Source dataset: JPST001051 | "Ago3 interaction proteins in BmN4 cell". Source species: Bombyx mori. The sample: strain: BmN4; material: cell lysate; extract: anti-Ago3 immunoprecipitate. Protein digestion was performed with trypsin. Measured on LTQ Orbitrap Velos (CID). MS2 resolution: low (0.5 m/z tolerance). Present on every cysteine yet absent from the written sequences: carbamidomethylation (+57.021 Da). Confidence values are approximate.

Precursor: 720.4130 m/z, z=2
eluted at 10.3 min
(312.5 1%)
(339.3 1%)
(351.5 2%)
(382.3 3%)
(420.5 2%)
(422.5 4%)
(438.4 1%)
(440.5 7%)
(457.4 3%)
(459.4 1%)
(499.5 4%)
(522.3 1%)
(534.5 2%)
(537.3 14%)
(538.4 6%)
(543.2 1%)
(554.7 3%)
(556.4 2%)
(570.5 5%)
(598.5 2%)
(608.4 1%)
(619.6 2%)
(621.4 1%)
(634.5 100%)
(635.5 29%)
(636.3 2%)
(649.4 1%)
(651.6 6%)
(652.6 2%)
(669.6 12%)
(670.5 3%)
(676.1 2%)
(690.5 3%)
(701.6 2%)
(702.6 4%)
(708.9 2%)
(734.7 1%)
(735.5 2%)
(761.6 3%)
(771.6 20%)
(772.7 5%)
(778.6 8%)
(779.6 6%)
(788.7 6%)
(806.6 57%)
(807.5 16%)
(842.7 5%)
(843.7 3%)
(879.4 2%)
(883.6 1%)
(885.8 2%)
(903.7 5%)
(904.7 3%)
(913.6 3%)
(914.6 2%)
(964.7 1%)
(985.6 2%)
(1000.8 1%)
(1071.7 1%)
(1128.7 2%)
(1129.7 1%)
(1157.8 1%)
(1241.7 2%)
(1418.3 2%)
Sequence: VVLGSAAAHPPPPAR, 99%
Modified residues: none
Chemical formula: C65H106N20O17
Intensity explained: 81%
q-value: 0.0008
Precursor neutral mass: 1438.811 Da
Order not fixed by the main ion series: V1-A6, P12-R15
Fragment ions:
(312.5 1%) ?
(339.3 1%) ?
(351.5 2%) ?
(382.3 3%) ?
(420.5 2%) ?
(422.5 4%) ?
(438.4 1%) ?
(440.5 7%) y4
(457.4 3%) y9(2+)
(459.4 1%) ?
(499.5 4%) a6
(522.3 1%) ?
(534.5 2%) ?
(537.3 14%) y5
(538.4 6%) y5 isotope
(543.2 1%) ?
(554.7 3%) ?
(556.4 2%) ?
(570.5 5%) a7
(598.5 2%) b7
(608.4 1%) ?
(619.6 2%) ?
(621.4 1%) ?
(634.5 100%) y6
(635.5 29%) y6 isotope
(636.3 2%) ?
(649.4 1%) ?
(651.6 6%) b8-H2O
(652.6 2%) b8-H2O isotope
(669.6 12%) b8
(670.5 3%) b8 isotope
(676.1 2%) ?
(690.5 3%) ?
(701.6 2%) ?
(702.6 4%) ?
(708.9 2%) ?
(734.7 1%) ?
(735.5 2%) ?
(761.6 3%) ?
(771.6 20%) y7
(772.7 5%) y7 isotope
(778.6 8%) a9
(779.6 6%) ?
(788.7 6%) b9-H2O
(806.6 57%) b9
(807.5 16%) b9 isotope
(842.7 5%) y8
(843.7 3%) y8 isotope
(879.4 2%) ?
(883.6 1%) ?
(885.8 2%) ?
(903.7 5%) b10
(904.7 3%) b10 isotope
(913.6 3%) y9
(914.6 2%) ?
(964.7 1%) ?
(985.6 2%) ?
(1000.8 1%) ?
(1071.7 1%) ?
(1128.7 2%) ?
(1129.7 1%) ?
(1157.8 1%) ?
(1241.7 2%) ?
(1418.3 2%) ?